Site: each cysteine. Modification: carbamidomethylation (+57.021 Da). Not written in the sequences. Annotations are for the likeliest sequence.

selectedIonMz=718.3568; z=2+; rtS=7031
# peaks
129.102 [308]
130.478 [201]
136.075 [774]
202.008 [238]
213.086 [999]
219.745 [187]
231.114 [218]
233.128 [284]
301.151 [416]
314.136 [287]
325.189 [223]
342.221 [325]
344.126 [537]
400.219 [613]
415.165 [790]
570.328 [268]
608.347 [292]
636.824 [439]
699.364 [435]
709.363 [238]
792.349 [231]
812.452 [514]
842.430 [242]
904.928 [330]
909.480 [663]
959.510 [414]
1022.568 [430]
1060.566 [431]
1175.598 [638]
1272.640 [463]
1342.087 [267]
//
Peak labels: [(301.151, "y3 +N(-17.03)GK"), (400.219, "y4 +V"), (570.328, "y6 +GI"), (699.364, "y7 +E"), (812.452, "y8 +L"), (959.510, "y9 +F"), (1060.566, "y10 +T"), (1175.598, "y11 +D"), (1272.640, "y12 +P"), (636.824, "y12++"), (129.102, "y1-H2O"), (233.128, "a2"), (709.363, "p-H2O++"), (213.086, "int(PD)"), (314.136, "int(PDT)"), (136.075, "imm Y")]
Top candidate: YPDTFLEGIVN(-17.03)GK - likely
Observed mass: 1434.699 Da

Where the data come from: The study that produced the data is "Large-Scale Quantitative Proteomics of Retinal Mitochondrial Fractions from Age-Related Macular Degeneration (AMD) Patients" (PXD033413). The sample comes from Homo sapiens. The sample: material: retinal pigment epithelium, organelle-enriched fraction; clinical group: no AMD (Minnesota Grading System stage 1). Protease used: trypsin. Data acquired on Orbitrap Fusion Lumos.